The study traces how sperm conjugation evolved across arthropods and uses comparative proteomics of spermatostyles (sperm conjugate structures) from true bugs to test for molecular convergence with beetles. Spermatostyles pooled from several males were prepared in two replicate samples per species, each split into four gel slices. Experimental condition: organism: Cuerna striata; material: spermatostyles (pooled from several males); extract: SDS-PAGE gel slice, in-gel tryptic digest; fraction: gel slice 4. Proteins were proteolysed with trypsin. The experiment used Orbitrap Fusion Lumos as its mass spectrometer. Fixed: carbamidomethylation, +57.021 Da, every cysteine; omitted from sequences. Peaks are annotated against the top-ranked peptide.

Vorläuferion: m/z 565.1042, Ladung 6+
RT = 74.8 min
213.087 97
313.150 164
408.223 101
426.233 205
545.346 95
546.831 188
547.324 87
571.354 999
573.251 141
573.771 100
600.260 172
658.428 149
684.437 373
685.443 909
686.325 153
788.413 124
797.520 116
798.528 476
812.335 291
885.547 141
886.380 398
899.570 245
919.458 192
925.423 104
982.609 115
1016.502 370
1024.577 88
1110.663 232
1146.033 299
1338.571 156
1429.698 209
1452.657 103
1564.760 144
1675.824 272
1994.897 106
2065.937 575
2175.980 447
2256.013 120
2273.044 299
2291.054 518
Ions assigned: 573.25 y4 | 886.38 y7 | 1994.90 y16 | 2065.94 y17 | 2291.05 y19 | 1146.03 y19(2+) | 2175.98 y18-H2O | 2273.04 y19-H2O | 600.26 int(PHM(+15.99)FA)
Candidate peptides:
1. AVPHM(+15.99)FAPDIPQADVINHLECKPDTTHCR | 0.60
2. something unlisted | 0.40
Precursor neutral mass: 3384.582 Da